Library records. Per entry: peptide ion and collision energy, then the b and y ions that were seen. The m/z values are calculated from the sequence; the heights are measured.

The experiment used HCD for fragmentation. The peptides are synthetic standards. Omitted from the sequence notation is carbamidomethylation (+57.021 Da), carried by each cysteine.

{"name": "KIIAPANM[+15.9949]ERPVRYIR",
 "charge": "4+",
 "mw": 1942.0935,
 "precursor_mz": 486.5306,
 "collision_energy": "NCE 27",
 "peaks": [[175.119, 1, "y1"], [242.186, 5, "b2"], [288.203, 1, "y2"], [320.535, 1, "y7^3"], [355.270, 2, "b3"], [402.248, 1, "y6^2"], [426.307, 2, "b4"], [474.254, 1, "y11^3"], [480.299, 2, "y7^2"], [506.605, 33, "y12^3"], [530.284, 32, "y13^3"], [567.979, 100, "y14^3"], [605.673, 40, "y15^3"], [710.878, 1, "y11^2"], [759.404, 10, "y12^2"], [794.922, 7, "y13^2"], [851.464, 1, "y14^2"]]}

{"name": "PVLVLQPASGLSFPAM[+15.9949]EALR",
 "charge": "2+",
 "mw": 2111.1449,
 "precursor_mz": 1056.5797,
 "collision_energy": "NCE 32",
 "peaks": [[175.119, 13, "y1"], [197.128, 68, "b2"], [288.203, 5, "y2"], [310.213, 100, "b3"], [359.240, 6, "y3"], [409.281, 66, "b4"], [522.365, 30, "b5"], [650.424, 14, "b6"], [731.872, 7, "y14^2"], [803.408, 13, "y7"], [950.476, 7, "y8"], [1150.593, 6, "y10"], [1207.614, 9, "y11"], [1462.736, 63, "y14"], [1590.794, 8, "y15"], [1703.879, 8, "y16"]]}

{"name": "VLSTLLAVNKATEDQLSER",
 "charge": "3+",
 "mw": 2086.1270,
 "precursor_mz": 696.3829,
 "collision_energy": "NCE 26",
 "peaks": [[175.119, 2, "y1"], [213.160, 27, "b2"], [300.192, 5, "b3"], [304.162, 1, "y2"], [391.194, 5, "y3"], [401.239, 5, "b4"], [489.230, 1, "y8^2"], [504.278, 3, "y4"], [514.324, 7, "b5"], [588.796, 3, "y10^2"], [606.372, 1, "b12^2"], [627.408, 3, "b6"], [632.336, 6, "y5"], [645.818, 10, "y11^2"], [695.352, 17, "y12^2"], [698.445, 2, "b7"], [730.871, 38, "y13^2"], [747.363, 6, "y6"], [787.413, 50, "y14^2"], [797.513, 1, "b8"], [843.955, 16, "y15^2"], [848.978, 1, "b16^2"], [876.406, 5, "y7"], [894.479, 16, "y16^2"], [937.995, 100, "y17^2"], [977.453, 8, "y8"], [994.537, 10, "y18^2"], [1048.491, 8, "y9"], [1176.585, 2, "y10"], [1211.736, 1, "b12"], [1290.628, 3, "y11"], [1389.697, 1, "y12"], [1460.734, 1, "y13"]]}

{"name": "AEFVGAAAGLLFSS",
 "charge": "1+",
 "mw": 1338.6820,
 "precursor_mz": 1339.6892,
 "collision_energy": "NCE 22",
 "peaks": [[447.224, 2, "b4"], [575.282, 6, "b6"], [623.340, 3, "y6"], [646.320, 19, "b7"], [694.377, 18, "y7"], [717.357, 36, "b8"], [765.414, 16, "y8"], [774.378, 30, "b9"], [836.451, 4, "y9"], [887.462, 95, "b10"], [893.473, 17, "y10"], [992.541, 6, "y11"], [1000.546, 100, "b11"], [1139.609, 5, "y12"], [1147.615, 65, "b12"], [1234.647, 32, "b13"]]}

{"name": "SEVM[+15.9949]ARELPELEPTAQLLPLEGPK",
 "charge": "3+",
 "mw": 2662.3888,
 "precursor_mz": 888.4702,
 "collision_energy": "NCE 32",
 "peaks": [[147.113, 2, "y1"], [217.082, 8, "b2"], [244.166, 5, "y2"], [301.187, 21, "y3"], [316.150, 3, "b3"], [320.687, 1, "y6^2"], [410.187, 2, "b7^2"], [430.230, 10, "y4"], [466.729, 5, "b8^2"], [515.255, 6, "b9^2"], [543.314, 3, "y5"], [579.777, 12, "b10^2"], [632.369, 38, "y12^2"], [636.319, 5, "b11^2"], [640.366, 100, "y6"], [690.324, 3, "b6"], [700.840, 5, "b12^2"], [753.451, 46, "y7"], [819.367, 7, "b7"], [866.535, 34, "y8"], [899.438, 2, "b16^2"], [932.451, 46, "b8"], [955.980, 2, "b17^2"], [994.593, 19, "y9"], [1065.630, 20, "y10"], [1158.546, 26, "b10"], [1166.678, 11, "y11"], [1263.731, 46, "y12"], [1271.630, 14, "b11"], [1392.773, 4, "y13"], [1400.673, 49, "b12"], [1669.810, 1, "b15"]]}

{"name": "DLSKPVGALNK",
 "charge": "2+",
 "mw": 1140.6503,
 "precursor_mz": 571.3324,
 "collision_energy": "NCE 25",
 "peaks": [[147.113, 9, "y1"], [229.118, 15, "b2"], [261.156, 15, "y2"], [316.150, 10, "b3"], [349.713, 2, "y7^2"], [374.240, 5, "y3"], [384.716, 1, "b8^2"], [413.761, 10, "y8^2"], [441.258, 1, "b9^2"], [444.245, 4, "b4"], [445.277, 1, "y4"], [457.277, 29, "y9^2"], [498.280, 1, "b10^2"], [502.298, 7, "y5"], [513.819, 24, "y10^2"], [541.298, 1, "b5"], [601.367, 2, "y6"], [640.366, 3, "b6"], [697.388, 1, "b7"], [698.420, 100, "y7"], [768.425, 6, "b8"], [826.515, 7, "y8"], [881.509, 10, "b9"], [913.547, 16, "y9"], [995.552, 6, "b10"]]}

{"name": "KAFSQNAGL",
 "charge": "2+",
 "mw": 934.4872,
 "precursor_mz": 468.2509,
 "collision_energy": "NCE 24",
 "peaks": [[132.102, 58, "y1"], [189.123, 100, "y2"], [200.139, 5, "b2"], [260.160, 13, "y3"], [281.653, 2, "b5^2"], [338.674, 25, "b6^2"], [347.208, 20, "b3"], [374.193, 42, "b7^2"], [402.704, 16, "b8^2"], [434.240, 6, "b4"], [502.262, 4, "y5"], [562.298, 15, "b5"], [589.294, 8, "y6"], [676.341, 48, "b6"], [736.362, 3, "y7"], [747.378, 82, "b7"], [804.400, 71, "b8"], [807.400, 1, "y8"]]}

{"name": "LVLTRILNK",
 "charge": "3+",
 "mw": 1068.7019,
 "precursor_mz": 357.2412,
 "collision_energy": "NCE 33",
 "peaks": [[147.113, 72, "y1"], [213.160, 42, "b2"], [244.166, 4, "y4^2"], [261.156, 51, "y2"], [322.216, 1, "y5^2"], [372.740, 20, "y6^2"], [374.240, 13, "y3"], [429.282, 89, "y7^2"], [478.816, 20, "y8^2"], [487.324, 8, "y4"], [583.393, 21, "b5"], [643.425, 18, "y5"], [696.477, 20, "b6"], [744.473, 100, "y6"], [857.557, 36, "y7"]]}

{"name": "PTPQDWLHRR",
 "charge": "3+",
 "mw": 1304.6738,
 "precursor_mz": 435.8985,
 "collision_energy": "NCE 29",
 "peaks": [[175.119, 8, "y1"], [199.108, 10, "b2"], [384.225, 19, "y5^2"], [441.738, 4, "y6^2"], [468.279, 1, "y3"], [505.768, 8, "y7^2"], [554.294, 100, "y8^2"], [604.818, 17, "y9^2"], [767.442, 1, "y5"]]}

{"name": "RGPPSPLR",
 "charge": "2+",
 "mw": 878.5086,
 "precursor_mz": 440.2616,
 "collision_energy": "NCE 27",
 "peaks": [[175.119, 100, "y1"], [214.130, 13, "b2"], [248.137, 1, "b5^2"], [285.174, 1, "y5^2"], [288.203, 1, "y2"], [296.664, 11, "b6^2"], [311.183, 1, "b3"], [333.700, 17, "y6^2"], [353.206, 1, "b7^2"], [385.256, 4, "y3"], [408.235, 2, "b4"], [472.288, 2, "y4"], [495.267, 44, "b5"], [569.341, 9, "y5"], [592.320, 1, "b6"], [666.393, 27, "y6"], [705.404, 58, "b7"], [723.415, 47, "y7"]]}